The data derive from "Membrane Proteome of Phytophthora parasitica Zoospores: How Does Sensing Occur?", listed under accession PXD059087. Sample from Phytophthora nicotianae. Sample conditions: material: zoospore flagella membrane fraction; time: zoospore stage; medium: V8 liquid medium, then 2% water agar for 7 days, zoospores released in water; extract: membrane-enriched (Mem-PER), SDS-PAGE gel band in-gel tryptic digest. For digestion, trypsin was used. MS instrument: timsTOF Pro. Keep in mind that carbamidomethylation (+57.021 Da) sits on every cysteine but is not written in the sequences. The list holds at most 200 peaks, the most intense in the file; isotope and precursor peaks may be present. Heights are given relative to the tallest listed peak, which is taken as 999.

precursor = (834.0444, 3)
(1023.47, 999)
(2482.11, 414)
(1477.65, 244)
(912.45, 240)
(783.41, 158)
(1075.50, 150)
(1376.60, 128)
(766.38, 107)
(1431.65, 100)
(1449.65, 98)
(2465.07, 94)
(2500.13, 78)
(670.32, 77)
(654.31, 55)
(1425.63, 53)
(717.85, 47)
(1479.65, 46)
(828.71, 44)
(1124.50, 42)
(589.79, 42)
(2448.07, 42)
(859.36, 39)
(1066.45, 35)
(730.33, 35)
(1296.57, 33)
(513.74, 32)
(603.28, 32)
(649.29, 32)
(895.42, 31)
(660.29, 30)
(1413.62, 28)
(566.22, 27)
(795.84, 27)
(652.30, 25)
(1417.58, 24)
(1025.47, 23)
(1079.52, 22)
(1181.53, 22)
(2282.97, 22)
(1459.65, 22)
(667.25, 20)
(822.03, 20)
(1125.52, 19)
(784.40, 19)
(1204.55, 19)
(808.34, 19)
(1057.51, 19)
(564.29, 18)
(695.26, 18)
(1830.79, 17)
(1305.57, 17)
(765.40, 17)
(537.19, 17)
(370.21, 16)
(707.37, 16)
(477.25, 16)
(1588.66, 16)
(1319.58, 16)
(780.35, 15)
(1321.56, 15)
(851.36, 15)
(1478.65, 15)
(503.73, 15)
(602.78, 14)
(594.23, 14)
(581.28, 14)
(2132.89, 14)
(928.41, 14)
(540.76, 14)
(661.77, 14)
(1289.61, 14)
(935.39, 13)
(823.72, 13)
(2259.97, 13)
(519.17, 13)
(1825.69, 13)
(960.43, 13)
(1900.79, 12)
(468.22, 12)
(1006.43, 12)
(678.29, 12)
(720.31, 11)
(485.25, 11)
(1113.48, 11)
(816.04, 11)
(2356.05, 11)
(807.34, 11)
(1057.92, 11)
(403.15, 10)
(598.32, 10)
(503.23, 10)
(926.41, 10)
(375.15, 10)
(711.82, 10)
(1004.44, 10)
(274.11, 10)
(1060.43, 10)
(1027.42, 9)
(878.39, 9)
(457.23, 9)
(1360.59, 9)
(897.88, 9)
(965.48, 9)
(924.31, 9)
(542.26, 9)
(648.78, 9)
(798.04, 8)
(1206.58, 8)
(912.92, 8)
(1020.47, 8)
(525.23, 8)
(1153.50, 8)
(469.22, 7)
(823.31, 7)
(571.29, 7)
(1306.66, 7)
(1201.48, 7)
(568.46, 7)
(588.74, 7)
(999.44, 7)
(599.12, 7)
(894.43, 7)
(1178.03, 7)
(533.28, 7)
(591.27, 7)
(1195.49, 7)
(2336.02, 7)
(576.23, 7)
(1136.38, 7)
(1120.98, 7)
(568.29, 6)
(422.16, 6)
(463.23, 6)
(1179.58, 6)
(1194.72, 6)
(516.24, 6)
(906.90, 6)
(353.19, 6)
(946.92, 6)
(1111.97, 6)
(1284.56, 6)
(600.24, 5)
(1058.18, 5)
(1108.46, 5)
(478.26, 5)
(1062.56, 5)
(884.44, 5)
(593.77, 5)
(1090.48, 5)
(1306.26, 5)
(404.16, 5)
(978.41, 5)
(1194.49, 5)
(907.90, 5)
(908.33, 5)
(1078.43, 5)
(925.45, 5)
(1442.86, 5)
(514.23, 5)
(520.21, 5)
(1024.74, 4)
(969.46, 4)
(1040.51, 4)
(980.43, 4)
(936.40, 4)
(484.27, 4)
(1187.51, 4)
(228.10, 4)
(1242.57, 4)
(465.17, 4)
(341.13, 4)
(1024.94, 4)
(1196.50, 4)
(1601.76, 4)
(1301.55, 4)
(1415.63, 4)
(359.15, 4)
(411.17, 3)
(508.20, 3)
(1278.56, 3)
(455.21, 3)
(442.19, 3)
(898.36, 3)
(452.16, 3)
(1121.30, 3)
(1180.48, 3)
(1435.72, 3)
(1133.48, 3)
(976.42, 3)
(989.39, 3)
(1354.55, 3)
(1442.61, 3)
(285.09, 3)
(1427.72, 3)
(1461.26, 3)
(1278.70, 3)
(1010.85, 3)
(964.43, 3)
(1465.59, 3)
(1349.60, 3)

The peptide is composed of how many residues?
22 residues.

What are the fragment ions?
477.25 = y4; 564.29 = y5; 766.38 = y7; 926.41 = y8; 1023.47 = y9; 1124.50 = y10; 1181.53 = y11; 591.27 = y11^2; 1296.57 = y12; 648.78 = y12^2; 1425.63 = y13; 1588.66 = y14; 859.36 = y15^2; 1830.79 = y16; 370.21 = b3; 542.26 = b5; 670.32 = b6; 783.41 = b7; 912.45 = b8; 1075.50 = b9; 1204.55 = b10; 1319.58 = b11; 1376.60 = b12; 1477.65 = b13; 2282.97 = b20; 1006.43 = y9-NH3; 503.23 = y9-H2O^2; 1278.56 = y12-H2O; 906.90 = y16-H2O^2; 999.44 = y18-H2O^2; 1120.98 = y20-H2O^2; 1178.03 = y21-NH3^2; 353.19 = b3-NH3; 468.22 = b4-NH3; 525.23 = b5-NH3; 652.30 = b6-H2O; 765.40 = b7-H2O; 894.43 = b8-H2O; 895.42 = b8-NH3; 1057.51 = b9-H2O; 1187.51 = b10-NH3; 1301.55 = b11-H2O; 1459.65 = b13-H2O; 2336.02 = b21-H2O; 1449.65 = a13; 403.15 = int. EDGT; 537.19 = int. EYED; 469.22 = b4-NH3 13C; 478.26 = y4 13C; 1478.65 = b13 13C

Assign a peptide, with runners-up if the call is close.
QLQDGQIEYEDGTPCTTSQMAK
Confidence: 99%
Alternatives: -

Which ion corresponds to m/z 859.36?
The peak at m/z 859.36 is the ion y15^2, which here means the last 15 residues (EYEDGTPCTTSQMAK), charge 2+.

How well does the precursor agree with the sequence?
Error in ppm: +8.8 (calculated m/z 834.0371).

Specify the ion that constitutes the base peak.
m/z: 1023.47 | Ion: y9 | Description: the last 9 residues (PCTTSQMAK), charge 1+